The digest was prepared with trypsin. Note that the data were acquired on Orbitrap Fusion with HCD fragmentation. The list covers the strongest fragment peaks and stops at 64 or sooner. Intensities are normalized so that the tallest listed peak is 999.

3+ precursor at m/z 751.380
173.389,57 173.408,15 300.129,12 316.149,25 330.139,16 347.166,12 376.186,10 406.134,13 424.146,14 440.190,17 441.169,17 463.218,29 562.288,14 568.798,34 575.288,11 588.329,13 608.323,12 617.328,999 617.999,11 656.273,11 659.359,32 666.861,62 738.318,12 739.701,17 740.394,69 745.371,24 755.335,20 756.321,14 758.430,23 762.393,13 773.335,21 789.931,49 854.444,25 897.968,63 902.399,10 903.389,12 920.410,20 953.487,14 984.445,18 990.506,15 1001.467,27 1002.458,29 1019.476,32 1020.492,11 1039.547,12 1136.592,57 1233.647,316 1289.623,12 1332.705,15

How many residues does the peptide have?
It contains 22 residues.

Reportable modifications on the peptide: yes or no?
The answer is no.

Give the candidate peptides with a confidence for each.
GTNGQSEVFVPPSGHVAGVWAR
Match confidence: 0.99

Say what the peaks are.
300.13 = internal NGQ, 316.15 = internal SEV, 330.14 = b4, 376.19 = internal EVF, 440.19 = b5-H2O, 441.17 = b5-NH3, 463.22 = internal SEVF, 568.80 = y11^2+, 575.29 = internal PPSGHV, 588.33 = y5, 608.32 = y12-H2O^2+, 617.33 = y12^2+, 659.36 = y6, 666.86 = y13^2+, 740.39 = y14^2+, 745.37 = precursor-H2O^3+, 755.34 = b8-H2O, 756.32 = b8-NH3, 758.43 = y7, 773.34 = b8, 789.93 = y15^2+, 854.44 = y16^2+, 897.97 = y17^2+, 902.40 = b9-H2O, 903.39 = b9-NH3, 920.41 = b9, 953.49 = y18-NH3^2+, 990.51 = y19^2+, 1001.47 = b10-H2O, 1002.46 = b10-NH3, 1019.48 = b10, 1039.55 = y10, 1136.59 = y11, 1233.65 = y12, 1332.71 = y13

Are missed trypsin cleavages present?
None present.

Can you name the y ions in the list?
y5, y6, y7, y10, y11, y12, y13, y14, y15, y16, y17 and y19.